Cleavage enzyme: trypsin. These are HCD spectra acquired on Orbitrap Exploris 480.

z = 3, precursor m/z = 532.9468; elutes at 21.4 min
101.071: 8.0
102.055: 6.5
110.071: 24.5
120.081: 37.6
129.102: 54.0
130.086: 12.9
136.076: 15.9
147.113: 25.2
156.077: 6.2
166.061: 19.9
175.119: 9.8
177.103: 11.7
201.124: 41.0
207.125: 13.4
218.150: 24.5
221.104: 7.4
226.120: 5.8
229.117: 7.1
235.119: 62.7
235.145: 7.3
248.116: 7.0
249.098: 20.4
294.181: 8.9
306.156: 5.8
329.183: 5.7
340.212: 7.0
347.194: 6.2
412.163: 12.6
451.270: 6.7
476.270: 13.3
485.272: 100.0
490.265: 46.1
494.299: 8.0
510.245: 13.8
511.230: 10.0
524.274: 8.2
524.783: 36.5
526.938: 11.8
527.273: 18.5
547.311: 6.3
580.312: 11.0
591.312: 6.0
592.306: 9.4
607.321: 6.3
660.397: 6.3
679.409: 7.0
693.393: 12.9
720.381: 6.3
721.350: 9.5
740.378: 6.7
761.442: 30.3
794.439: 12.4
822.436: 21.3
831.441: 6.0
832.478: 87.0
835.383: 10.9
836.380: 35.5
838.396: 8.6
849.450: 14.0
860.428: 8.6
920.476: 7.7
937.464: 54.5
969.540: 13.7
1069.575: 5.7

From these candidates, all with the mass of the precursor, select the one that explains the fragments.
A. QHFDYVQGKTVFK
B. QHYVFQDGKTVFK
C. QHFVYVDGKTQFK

Select B (QHYVFQDGKTVFK). Series b and y, matched ions: 5 for A, 7 for B and 2 for C.

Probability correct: 99%
Peaks accounted for: 147.113: y1; 294.181: y2; 494.299: y4; 679.409: y6; 340.212: y6^2; 794.439: y7; 1069.575: y9; 129.102: y1-H2O; 130.086: y1-NH3; 248.116: b2-H2O; 249.098: b2-NH3; 412.163: b3-NH3; 510.245: b4-H2O; 511.230: b4-NH3; 101.071: a1; 526.938: prec-H2O^3; 527.273: prec-NH3^3; 110.071: imm. H; 120.081: imm. F; 136.076: imm. Y